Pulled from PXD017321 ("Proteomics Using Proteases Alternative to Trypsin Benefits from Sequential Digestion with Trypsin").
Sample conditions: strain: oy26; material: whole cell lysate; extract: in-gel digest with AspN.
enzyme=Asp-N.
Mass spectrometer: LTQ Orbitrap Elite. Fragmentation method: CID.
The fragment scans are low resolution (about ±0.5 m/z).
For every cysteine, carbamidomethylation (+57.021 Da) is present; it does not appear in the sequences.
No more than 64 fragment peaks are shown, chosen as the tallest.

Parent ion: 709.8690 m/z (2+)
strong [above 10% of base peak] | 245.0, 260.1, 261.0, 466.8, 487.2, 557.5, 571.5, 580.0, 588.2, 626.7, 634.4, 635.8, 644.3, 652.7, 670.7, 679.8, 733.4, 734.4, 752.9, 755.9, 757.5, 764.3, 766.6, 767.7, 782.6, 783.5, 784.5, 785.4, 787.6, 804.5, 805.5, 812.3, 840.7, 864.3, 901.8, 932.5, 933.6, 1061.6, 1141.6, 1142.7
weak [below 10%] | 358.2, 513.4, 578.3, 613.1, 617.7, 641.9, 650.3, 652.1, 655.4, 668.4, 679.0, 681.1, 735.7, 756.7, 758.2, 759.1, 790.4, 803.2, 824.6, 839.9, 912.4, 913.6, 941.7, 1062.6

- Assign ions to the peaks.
  634.4	y5
733.4	y6 +V
804.5	y7 +A
932.5	y8 +K
466.8	y8 2+
1061.6	y9 +E
588.2	y10 2+ +L
652.7	y11 2+ +E
245.0	b2 +DE
358.2	b3 +L
487.2	b4 +E
1141.6	b10
260.1	y2-H2O
668.4	b6-H2O
757.5	a7
734.4	y6 isotope
805.5	y7 isotope
933.6	y8 isotope
1062.6	y9 isotope
1142.7	b10 isotope

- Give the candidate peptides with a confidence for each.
  DELEKAVRSIQM (prob. 99%)

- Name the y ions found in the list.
  y5, y6, y7, y8, y9, y10 and y11.

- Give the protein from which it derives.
  Elongation factor 1-beta (tef5, O74173), residues 145 to 156.

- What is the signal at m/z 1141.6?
  The ion at m/z 1141.6 is b10, corresponding to the first 10 residues (DELEKAVRSI), charge 1+.